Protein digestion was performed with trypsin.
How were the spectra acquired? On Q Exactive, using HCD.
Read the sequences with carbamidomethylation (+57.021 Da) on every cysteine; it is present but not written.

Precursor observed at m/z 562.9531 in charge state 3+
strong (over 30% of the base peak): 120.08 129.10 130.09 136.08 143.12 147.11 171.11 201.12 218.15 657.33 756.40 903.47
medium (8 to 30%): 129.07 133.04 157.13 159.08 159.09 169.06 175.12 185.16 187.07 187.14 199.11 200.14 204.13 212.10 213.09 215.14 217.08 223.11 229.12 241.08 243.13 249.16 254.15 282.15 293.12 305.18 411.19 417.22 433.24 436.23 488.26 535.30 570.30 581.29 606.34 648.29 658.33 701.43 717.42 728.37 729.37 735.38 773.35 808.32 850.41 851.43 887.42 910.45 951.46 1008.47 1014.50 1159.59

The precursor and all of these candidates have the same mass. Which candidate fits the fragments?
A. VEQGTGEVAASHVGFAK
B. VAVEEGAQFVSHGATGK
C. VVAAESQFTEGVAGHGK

VAVEEGAQFVSHGATGK (B). Looking at matched b and y ions, we get 3 for A, 10 for B and 2 for C.

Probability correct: 99%
Peak identities: F immonium = 120.08, y1-18 = 129.10, y1-17 = 130.09, a2 = 143.12, y1 = 147.11, b2 = 171.11, y2 = 204.13, y3 = 305.18, y5 = 433.24, y6 = 570.30, y7 = 657.33, y8 = 756.40, y9 = 903.47, y10-17 = 1014.50, y12 = 1159.59